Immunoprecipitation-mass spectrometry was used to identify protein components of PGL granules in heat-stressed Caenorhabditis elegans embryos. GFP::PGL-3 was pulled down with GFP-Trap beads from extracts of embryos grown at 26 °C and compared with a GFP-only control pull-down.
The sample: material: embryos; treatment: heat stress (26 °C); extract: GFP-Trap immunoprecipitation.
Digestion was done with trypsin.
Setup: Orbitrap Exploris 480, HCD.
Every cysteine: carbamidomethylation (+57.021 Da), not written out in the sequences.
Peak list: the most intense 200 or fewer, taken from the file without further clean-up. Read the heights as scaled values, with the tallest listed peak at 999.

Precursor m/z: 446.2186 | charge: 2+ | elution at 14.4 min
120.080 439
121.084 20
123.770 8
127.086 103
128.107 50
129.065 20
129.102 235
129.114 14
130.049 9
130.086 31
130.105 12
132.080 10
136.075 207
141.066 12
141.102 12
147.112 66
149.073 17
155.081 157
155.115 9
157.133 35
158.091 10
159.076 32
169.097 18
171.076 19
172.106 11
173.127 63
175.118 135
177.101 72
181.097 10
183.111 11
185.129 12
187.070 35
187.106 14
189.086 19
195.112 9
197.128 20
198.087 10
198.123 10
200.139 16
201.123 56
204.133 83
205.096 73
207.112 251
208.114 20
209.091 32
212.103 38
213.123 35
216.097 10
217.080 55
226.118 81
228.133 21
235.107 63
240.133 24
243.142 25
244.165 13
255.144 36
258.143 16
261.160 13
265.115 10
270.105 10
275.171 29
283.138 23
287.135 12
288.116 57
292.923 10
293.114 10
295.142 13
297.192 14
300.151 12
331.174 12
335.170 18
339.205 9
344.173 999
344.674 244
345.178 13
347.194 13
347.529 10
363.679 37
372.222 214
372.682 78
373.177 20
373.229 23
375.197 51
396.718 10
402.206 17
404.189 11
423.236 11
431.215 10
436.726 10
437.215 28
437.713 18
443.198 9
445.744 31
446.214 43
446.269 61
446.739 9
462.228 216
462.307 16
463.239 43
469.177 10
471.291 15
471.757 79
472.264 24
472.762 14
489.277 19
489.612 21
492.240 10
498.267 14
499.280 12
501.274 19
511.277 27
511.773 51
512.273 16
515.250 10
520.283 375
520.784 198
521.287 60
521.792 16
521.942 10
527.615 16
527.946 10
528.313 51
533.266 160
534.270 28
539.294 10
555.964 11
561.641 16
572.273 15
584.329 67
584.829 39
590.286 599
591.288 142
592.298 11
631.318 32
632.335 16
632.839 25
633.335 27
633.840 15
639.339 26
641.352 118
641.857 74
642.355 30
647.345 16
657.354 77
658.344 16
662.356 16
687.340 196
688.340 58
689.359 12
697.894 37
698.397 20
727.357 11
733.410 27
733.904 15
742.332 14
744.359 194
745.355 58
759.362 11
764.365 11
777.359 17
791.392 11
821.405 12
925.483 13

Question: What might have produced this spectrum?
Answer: FGPGASAER - 0.99

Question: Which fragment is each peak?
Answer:
  344.173 y7++
  590.286 y6
  120.080 imm(F)
  344.674 y7++ M+1
  462.228 y4
  687.340 y7
  744.359 y8
  533.266 y5
  155.081 int(GP)
  591.288 y6 M+1
  175.118 y1
  127.086 int(GP-CO)
  226.118 int(PGA)
  372.682 y8++
  205.096 b2
  177.101 a2
  688.340 y7 M+1
  288.116 int(SAE)
  375.197 y3
  446.214 p++
  212.103 int(GPG)
  363.679 y8-H2O++
  159.076 int(AS)
  437.215 p-H2O++
  534.270 y5 M+1
  283.138 int(GPGA)
  129.065 int(GA)
  121.084 imm(F) M+1
  335.170 y7-H2O++
  437.713 p-H2O++ M+1
  572.273 y6-H2O
  129.114 imm(R)
  345.178 y7++ M+2
  287.135 y2-NH3
  141.066 int(AS-H2O)
  216.097 int(GAS)
  198.087 int(GAS-H2O)
  270.105 int(SAE-H2O)
  158.091 y1-NH3
  515.250 y5-H2O

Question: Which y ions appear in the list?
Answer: y1, y3, y4, y5, y6, y7 and y8.